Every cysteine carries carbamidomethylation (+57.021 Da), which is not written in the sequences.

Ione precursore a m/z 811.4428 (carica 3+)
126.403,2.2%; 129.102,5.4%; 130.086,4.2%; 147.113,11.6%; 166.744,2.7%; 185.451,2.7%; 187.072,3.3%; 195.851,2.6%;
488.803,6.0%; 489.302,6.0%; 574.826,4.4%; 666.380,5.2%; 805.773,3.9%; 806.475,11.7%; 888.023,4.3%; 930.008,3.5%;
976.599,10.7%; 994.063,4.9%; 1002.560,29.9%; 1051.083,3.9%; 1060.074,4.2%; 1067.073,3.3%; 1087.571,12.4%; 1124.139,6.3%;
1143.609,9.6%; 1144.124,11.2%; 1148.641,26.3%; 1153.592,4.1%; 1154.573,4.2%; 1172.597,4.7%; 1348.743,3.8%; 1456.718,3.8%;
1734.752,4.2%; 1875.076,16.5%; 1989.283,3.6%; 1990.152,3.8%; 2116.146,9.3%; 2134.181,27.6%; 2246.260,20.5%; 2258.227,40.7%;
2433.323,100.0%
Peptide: ADLEETGRVLSIGDGIARVYGLK
Estimated probability: 90%
PTMs: none
Chemical formula: C106H178N30O35
Theoretical neutral mass: 2431.3071 Da
Intensity explained: 46%
Bonds covered: 9 of 22
Measured neutral mass: 2431.307 Da
Residues whose order the peaks leave open: A1-D2, T6-L10, S11-I12, G13-D14, G15-I16, A17-L22
Assigned peaks:
126.403,2.2% (none); 129.102,5.4% (y1-H2O+); 130.086,4.2% (y1-NH3+); 147.113,11.6% (y1+); 166.744,2.7% (none); 185.451,2.7% (none); 187.072,3.3% (b2+); 195.851,2.6% (none);
488.803,6.0% (y9++); 489.302,6.0% (y9++ isotope); 574.826,4.4% (y11++); 666.380,5.2% (y13-NH3++); 805.773,3.9% (p-NH3+++); 806.475,11.7% (y7+); 888.023,4.3% (none); 930.008,3.5% (none);
976.599,10.7% (y9+); 994.063,4.9% (y19-NH3++); 1002.560,29.9% (y19++); 1051.083,3.9% (none); 1060.074,4.2% (none); 1067.073,3.3% (y20++); 1087.571,12.4% (none); 1124.139,6.3% (none);
1143.609,9.6% (b22++); 1144.124,11.2% (none); 1148.641,26.3% (y11+); 1153.592,4.1% (b11-H2O+); 1154.573,4.2% (b11-NH3+); 1172.597,4.7% (none); 1348.743,3.8% (y13+); 1456.718,3.8% (b14+);
1734.752,4.2% (none); 1875.076,16.5% (y18+); 1989.283,3.6% (none); 1990.152,3.8% (none); 2116.146,9.3% (y20-NH3+); 2134.181,27.6% (none); 2246.260,20.5% (y21+); 2258.227,40.7% (none);
2433.323,100.0% (none)

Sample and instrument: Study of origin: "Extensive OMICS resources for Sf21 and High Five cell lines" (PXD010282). The study covers Spodoptera frugiperda and Trichoplusia ni. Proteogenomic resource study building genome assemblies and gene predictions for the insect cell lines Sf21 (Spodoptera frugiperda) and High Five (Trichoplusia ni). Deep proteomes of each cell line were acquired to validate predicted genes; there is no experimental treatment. Sample details: strain: High Five; material: cells; extract: tryptic peptides, high pH reversed-phase prefractionated; method: MaxQuant Andromeda peak list, HCD FTMS. The digest was prepared with trypsin. Charge deconvolution was applied to those fragments whose charge was readable.